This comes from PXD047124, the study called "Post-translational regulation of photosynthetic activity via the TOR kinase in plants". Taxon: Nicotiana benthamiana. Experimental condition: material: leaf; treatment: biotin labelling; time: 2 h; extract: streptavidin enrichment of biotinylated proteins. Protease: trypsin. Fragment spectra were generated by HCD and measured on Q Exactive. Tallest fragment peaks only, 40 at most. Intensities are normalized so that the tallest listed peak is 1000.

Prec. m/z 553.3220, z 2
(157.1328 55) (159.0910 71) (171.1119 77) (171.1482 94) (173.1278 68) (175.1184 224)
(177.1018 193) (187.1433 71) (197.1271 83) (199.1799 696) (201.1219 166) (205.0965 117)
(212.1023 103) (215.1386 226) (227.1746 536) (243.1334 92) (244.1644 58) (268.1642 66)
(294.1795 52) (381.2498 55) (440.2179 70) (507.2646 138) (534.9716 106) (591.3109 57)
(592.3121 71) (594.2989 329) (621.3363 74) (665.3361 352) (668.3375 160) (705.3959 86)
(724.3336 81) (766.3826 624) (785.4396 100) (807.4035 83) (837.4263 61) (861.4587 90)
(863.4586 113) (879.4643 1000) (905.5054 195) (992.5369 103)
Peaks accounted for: 175.1184 y1 +R, 507.2646 y5, 594.2989 y6 +S, 665.3361 y7 +A, 766.3826 y8 +T, 879.4643 y9 +L, 227.1746 b2 +II, 861.4587 y9-H2O, 199.1799 a2, 187.1433 internal LT-CO, 197.1271 internal LT-H2O, 215.1386 internal LT
Best hit: IILTASGGAFR, high
Modified residues: none | Chemical formula: C50H84N14O14 | Mass error: +0.3 ppm | Matched intensity: 62% | Backbone bonds with an ion: 6 of 10 | Observed mass: 1104.629 Da | Order taken from the database: G7-F10